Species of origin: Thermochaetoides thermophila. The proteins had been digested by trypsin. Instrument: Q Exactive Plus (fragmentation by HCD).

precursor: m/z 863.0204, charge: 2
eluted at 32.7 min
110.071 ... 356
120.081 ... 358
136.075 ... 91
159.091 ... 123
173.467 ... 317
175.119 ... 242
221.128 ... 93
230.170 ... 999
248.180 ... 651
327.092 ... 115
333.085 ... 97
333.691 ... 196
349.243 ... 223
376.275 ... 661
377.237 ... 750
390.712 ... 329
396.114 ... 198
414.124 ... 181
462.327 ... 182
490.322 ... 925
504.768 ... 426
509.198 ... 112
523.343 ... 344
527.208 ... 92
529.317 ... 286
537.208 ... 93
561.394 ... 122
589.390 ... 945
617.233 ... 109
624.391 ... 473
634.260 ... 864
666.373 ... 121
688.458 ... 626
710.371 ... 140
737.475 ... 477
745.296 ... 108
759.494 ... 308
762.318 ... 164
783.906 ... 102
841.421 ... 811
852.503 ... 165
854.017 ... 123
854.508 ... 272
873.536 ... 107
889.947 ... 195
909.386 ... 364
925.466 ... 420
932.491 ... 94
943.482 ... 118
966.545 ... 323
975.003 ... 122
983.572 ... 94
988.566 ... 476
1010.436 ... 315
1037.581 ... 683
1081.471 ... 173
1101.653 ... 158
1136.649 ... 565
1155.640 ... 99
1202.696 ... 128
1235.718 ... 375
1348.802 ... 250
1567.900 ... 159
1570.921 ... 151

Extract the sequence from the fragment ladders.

At charge 2+, a precursor m/z of 863.0204 gives a neutral mass of 1724.026 Da.

y ions, from the C-terminus, starting at water plus a proton (19.018):
y1 376.275: +357.257 = K(+229.16)
y2 523.343: +147.068 = F
y3 624.391: +101.048 = T
y4 737.475: +113.084 = L/I
y5 852.503: +115.028 = D
y6 966.545: +114.042 = N
y7 1037.581: +71.036 = A
y8 1136.649: +99.068 = V
y9 1235.718: +99.069 = V
y10 1348.802: +113.084 = L/I
Between the last y ion and the whole peptide (MH+): 376.23 = F with the terminal +229.16

b series, reading in from the N-terminus, initial value a proton (1.007):
b1 377.237: +376.230 = F with the terminal +229.16
b2 490.322: +113.085 = L/I
b3 589.390: +99.068 = V
b4 688.458: +99.068 = V
b5 759.494: +71.036 = A
b6 873.536: +114.042 = N
b7 988.566: +115.030 = D
b8 1101.653: +113.087 = L/I
b9 1202.696: +101.043 = T
Spacing between the final b ion and MH+ minus water: 504.33 = perhaps F + K(+229.16) (order unknown)

The peptide assignment is (+229.16)-FIVVANDITFK(+229.16), for which the calculated mass is 1724.028 Da. The steps do not tell L from I, so the letters chosen there are not shown by the ladders.

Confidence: high
Ion assignments:
120.08  imm(F)
230.17  whole tag
349.24  a1
376.28  y1
377.24  b1
462.33  a2
490.32  b2
523.34  y2
561.39  a3
589.39  b3
624.39  y3
688.46  b4
737.48  y4
759.49  b5
852.50  y5
854.02  parent-H2O^2+
854.51  parent-NH3^2+
873.54  b6
966.55  y6
988.57  b7
1037.58  y7
1101.65  b8
1136.65  y8
1202.70  b9
1235.72  y9
1348.80  y10